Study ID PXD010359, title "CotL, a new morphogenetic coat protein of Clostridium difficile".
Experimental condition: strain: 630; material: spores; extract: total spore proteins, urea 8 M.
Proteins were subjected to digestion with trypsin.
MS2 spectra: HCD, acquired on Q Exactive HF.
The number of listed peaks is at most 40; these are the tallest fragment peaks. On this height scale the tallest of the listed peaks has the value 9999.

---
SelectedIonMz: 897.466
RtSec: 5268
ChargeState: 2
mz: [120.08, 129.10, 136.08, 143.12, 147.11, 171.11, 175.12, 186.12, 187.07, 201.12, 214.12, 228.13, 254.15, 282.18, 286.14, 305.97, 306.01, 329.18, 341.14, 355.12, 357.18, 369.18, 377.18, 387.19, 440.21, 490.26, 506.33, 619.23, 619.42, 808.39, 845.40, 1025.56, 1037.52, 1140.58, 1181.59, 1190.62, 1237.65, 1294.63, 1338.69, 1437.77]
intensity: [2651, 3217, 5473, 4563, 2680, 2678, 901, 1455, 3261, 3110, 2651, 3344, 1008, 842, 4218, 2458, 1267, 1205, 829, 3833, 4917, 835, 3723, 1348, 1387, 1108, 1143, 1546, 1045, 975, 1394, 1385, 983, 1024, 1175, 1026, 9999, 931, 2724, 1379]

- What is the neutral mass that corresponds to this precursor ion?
  Multiplying (m/z − 1.00728) by 2 gives a neutral mass of 1792.917 Da.

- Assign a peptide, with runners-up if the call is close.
  AVGEVTPDYQDILFVK
Estimated confidence: near certain, 99%

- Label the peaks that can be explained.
  120.08	imm. F
129.10	y1-H2O
136.08	imm. Y
143.12	a2
147.11	y1
171.11	b2
187.07	int. GE
201.12	int. VT
228.13	b3
286.14	int. VGE
329.18	a4
357.18	b4
506.33	y4
619.23	int. PDYQD
619.42	y5
1025.56	y8
1237.65	y10
1338.69	y11
1437.77	y12

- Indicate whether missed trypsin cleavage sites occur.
  None present.